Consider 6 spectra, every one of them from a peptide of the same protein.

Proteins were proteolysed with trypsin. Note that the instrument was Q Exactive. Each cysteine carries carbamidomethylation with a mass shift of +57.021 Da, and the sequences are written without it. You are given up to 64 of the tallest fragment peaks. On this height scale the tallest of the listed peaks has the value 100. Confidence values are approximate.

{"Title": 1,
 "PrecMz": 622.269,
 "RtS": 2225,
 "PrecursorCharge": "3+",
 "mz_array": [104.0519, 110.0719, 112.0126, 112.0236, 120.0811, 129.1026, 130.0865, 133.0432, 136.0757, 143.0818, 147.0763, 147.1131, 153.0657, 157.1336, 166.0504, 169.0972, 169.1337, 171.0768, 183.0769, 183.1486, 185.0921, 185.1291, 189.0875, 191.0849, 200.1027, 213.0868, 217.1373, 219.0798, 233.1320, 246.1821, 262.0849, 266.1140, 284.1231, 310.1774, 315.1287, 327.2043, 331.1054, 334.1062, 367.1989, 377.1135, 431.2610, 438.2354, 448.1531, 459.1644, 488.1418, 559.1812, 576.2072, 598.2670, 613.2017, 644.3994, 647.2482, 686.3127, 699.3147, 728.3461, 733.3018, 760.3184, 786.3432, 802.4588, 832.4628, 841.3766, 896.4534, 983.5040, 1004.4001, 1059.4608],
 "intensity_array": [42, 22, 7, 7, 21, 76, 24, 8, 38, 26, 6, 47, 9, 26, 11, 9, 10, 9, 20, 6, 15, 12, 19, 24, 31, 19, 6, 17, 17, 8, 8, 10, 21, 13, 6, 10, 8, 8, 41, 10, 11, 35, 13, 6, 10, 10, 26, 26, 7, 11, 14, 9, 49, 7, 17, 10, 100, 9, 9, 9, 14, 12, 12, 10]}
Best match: AQNM(+15.99)DALTSMSTCAGYK
Confidence in the match: very high
Fragment matches: 147.11 y1 | 310.18 y2 | 367.20 y3 | 438.24 y4 | 598.27 y5 | 699.31 y6 | 786.34 y7 | 200.10 b2 | 576.21 b5 | 647.25 b6 | 760.32 b7 | 129.10 y1-H2O | 130.09 y1-NH3 | 147.08 y2-NH3++ | 183.08 b2-NH3 | 559.18 b5-NH3 | 157.13 internal AL-CO | 171.08 internal TS-H2O | 185.13 internal AL | 189.09 internal TS | 191.08 internal SM-CO | 219.08 internal SM | 262.08 internal NM(+15.99) | 334.11 internal M(+15.99)DA | 377.11 internal NM(+15.99)D | 448.15 internal NM(+15.99)DA | 104.05 imm. M | 133.04 imm. C(cam) | 136.08 imm. Y

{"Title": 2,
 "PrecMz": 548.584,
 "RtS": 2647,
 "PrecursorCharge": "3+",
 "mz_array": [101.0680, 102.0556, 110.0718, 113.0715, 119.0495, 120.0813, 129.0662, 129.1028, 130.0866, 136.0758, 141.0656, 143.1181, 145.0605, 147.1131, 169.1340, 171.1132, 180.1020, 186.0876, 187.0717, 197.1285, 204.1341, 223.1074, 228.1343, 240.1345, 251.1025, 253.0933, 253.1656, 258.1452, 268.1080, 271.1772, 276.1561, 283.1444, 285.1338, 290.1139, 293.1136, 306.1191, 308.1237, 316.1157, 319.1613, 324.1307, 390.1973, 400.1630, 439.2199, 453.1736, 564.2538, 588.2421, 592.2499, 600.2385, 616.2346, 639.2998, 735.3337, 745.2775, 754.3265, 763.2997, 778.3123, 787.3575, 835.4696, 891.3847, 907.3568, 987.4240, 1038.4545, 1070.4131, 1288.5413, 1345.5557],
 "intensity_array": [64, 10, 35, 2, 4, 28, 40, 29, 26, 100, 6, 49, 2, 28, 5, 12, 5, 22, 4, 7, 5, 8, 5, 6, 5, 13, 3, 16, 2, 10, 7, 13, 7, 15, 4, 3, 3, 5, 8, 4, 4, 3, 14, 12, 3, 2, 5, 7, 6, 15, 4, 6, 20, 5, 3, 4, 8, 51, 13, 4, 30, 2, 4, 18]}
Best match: GAGLGSYFHDAEYEK
Confidence in the match: very high
Fragment matches: 147.11 y1 | 276.16 y2 | 439.22 y3 | 639.30 y5 | 754.33 y6 | 891.38 y7 | 1038.45 y8 | 1288.54 y10 | 129.07 b2 | 186.09 b3 | 129.10 y1-H2O | 130.09 y1-NH3 | 258.15 y2-H2O | 143.12 internal GL-CO | 145.06 internal GS | 171.11 internal GL | 187.07 internal DA | 223.11 internal SY-CO | 228.13 internal GLG | 251.10 internal SY | 253.09 internal HD | 285.13 internal FH | 290.11 internal GSY-H2O | 293.11 internal EY | 308.12 internal GSY | 316.12 internal DAE | 324.13 internal HDA | 400.16 internal FHD | 453.17 internal HDAE | 102.06 imm. E | 110.07 imm. H | 120.08 imm. F | 136.08 imm. Y

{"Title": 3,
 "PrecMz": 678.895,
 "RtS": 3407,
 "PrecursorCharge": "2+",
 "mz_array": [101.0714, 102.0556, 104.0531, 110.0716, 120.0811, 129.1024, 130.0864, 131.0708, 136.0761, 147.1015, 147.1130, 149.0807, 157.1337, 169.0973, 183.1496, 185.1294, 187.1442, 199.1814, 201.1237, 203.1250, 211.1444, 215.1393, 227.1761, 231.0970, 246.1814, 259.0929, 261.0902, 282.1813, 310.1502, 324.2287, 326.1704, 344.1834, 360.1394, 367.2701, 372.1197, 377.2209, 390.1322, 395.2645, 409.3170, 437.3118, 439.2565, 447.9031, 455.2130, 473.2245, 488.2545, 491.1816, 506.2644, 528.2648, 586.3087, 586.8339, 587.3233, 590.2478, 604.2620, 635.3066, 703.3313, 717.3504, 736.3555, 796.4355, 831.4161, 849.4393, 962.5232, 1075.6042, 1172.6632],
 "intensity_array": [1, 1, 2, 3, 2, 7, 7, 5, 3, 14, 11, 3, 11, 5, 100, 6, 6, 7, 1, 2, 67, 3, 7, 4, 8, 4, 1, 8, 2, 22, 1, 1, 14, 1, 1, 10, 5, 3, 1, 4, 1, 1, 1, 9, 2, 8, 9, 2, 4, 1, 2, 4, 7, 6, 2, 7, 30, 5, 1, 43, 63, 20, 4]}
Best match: LAPIIITEEMVK
Confidence in the match: very high
Fragment matches: 147.11 y1 | 246.18 y2 | 377.22 y3 | 506.26 y4 | 635.31 y5 | 736.36 y6 | 849.44 y7 | 962.52 y8 | 1075.60 y9 | 1172.66 y10 | 586.83 y10++ | 185.13 b2 | 282.18 b3 | 395.26 b4 | 129.10 y1-H2O | 130.09 y1-NH3 | 488.25 y4-H2O | 157.13 a2 | 367.27 a4 | 169.10 internal AP | 183.15 internal PI-CO | 187.14 internal IT-CO | 199.18 internal II-CO | 211.14 internal PI | 215.14 internal IT | 227.18 internal II | 231.10 internal TE | 259.09 internal EE | 261.09 internal EM | 324.23 internal PII | 326.17 internal ITE-H2O | 344.18 internal ITE | 360.14 internal TEE | 372.12 internal EEM-H2O | 390.13 internal EEM | 437.31 internal PIII | 473.22 internal ITEE | 491.18 internal TEEM | 102.06 imm. E | 104.05 imm. M

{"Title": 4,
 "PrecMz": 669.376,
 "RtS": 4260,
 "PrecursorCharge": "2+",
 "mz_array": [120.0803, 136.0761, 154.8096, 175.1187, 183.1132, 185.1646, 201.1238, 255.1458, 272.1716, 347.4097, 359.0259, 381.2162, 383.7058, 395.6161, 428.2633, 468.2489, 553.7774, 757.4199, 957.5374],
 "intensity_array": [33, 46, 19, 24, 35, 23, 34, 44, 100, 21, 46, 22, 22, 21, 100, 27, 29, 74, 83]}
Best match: (-17.03)-QGVISLTLDGVPR
Confidence in the match: very high
Fragment matches: 175.12 y1 | 272.17 y2 | 428.26 y4 | 757.42 y7 | 957.54 y9 | 381.22 b4 | 468.25 b5 | 255.15 y2-NH3 | 183.11 internal IS-H2O | 201.12 internal IS

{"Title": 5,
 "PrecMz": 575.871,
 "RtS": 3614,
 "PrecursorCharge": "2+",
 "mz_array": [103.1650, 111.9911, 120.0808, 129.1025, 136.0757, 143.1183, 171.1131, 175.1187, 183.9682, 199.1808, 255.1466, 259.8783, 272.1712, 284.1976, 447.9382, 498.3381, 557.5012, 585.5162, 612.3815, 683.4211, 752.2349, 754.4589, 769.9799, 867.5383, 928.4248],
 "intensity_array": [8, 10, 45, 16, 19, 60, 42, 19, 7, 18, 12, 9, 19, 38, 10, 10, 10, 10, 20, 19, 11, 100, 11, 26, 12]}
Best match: GILIAANLLPR
Confidence in the match: very high
Fragment matches: 175.12 y1 | 272.17 y2 | 498.34 y4 | 612.38 y5 | 683.42 y6 | 754.46 y7 | 867.54 y8 | 171.11 b2 | 284.20 b3 | 255.15 y2-NH3 | 143.12 a2

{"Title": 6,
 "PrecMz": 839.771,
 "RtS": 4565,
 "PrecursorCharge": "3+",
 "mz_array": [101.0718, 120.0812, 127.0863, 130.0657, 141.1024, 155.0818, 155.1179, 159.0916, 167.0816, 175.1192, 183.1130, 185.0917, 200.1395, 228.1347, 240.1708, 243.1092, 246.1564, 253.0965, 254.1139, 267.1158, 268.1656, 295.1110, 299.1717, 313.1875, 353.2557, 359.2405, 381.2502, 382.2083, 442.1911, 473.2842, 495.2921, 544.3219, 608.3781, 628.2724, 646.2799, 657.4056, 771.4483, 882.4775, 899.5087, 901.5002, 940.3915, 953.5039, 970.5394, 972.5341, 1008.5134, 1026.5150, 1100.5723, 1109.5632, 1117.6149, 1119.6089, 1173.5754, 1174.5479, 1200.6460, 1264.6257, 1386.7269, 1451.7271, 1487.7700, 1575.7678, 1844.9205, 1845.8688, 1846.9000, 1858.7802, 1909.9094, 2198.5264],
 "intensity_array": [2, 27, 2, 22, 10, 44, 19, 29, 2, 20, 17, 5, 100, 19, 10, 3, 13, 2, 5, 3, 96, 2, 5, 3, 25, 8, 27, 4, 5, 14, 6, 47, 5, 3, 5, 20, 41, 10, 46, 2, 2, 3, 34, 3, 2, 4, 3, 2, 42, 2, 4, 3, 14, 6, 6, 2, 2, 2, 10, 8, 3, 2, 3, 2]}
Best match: NIPGLLPSSSTWM(+15.99)FAQNIANLAR
Confidence in the match: very high
Fragment matches: 175.12 y1 | 246.16 y2 | 359.24 y3 | 473.28 y4 | 544.32 y5 | 657.41 y6 | 771.45 y7 | 899.51 y8 | 970.54 y9 | 1117.61 y10 | 1909.91 y17 | 228.13 b2 | 382.21 b4 | 495.29 b5 | 608.38 b6 | 882.48 y8-NH3 | 1200.65 y11-CH4SO | 1386.73 y12-CH4SO | 1487.77 y13-CH4SO | 200.14 a2 | 127.09 internal PG-CO | 155.08 internal PG | 167.08 internal PS-H2O | 185.09 internal PS | 243.11 internal QN | 267.12 internal M(+15.99)F-CO | 268.17 internal IPG | 295.11 internal M(+15.99)F | 299.17 internal NIA | 381.25 internal IPGL | 646.28 internal PSSSTW | 101.07 imm. Q | 120.08 imm. F | 159.09 imm. W

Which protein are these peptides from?
proton-translocating NAD(P)(+) transhydrogenase (TPE_1738, S5ZNP3, Treponema pedis).

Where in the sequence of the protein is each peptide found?
GAGLGSYFHDAEYEK (29-43), QGVISLTLDGVPR (109-121), AQNMDALTSMSTCAGYK (125-141), GILIAANLLPR (142-152), LAPIIITEEMVK (264-275), NIPGLLPSSSTWMFAQNIANLAR (315-337).

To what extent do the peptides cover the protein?
Out of 376 residues, 91; that is 24%.